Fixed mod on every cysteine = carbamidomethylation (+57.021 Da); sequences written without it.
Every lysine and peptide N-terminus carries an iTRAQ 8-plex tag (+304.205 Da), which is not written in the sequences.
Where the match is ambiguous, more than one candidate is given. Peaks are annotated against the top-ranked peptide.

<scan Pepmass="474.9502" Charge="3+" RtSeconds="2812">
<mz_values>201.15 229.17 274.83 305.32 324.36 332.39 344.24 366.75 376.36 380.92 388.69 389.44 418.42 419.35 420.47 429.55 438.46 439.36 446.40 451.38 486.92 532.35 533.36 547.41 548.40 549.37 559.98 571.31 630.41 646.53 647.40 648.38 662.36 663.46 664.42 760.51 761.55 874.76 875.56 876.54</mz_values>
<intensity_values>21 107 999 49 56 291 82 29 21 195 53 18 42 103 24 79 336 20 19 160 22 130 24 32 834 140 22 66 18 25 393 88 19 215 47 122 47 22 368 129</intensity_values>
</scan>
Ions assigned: 451.38 [y1 +K]; 548.40 [y2 +P]; 274.83 [y2++]; 663.46 [y3 +D]; 332.39 [y3++]; 388.69 [y4++ +I]; 419.35 [b1 +N]; 532.35 [b2 +L]; 647.40 [b3 +D]; 760.51 [b4 +I]; 380.92 [b4++]; 875.56 [b5 +D]; 438.46 [b5++]; 486.92 [b6++ +P]; 420.47 [b1 isotope]; 533.36 [b2 isotope]; 549.37 [y2 isotope]; 648.38 [b3 isotope]; 664.42 [y3 isotope]; 761.55 [b4 isotope]; 876.54 [b5 isotope]
Sequence: NLDIDPK
P(correct): 99%
Runners-up: none in contention
Modifications: only the fixed ones; Elemental formula: C49[13C]14H107N15[15N]2O19; Calculated monoisotopic mass: 1421.8340 Da; Backbone bonds with an ion: 6 of 6; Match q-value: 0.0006; Measured neutral mass: 1421.829 Da; Stretches of unproven order: none

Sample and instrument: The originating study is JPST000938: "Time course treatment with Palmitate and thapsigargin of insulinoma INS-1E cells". Sample: Rattus rattus. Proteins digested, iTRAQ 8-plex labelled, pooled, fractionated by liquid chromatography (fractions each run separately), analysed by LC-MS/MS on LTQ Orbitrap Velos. Sample conditions: material: INS-1E insulinoma cells; strain: INS-1E. Proteins were cut into peptides with trypsin. Mass spectrometer: LTQ Orbitrap Velos. Fragmentation method: CID. Fragments were measured at unit resolution, so match them within 0.5 m/z.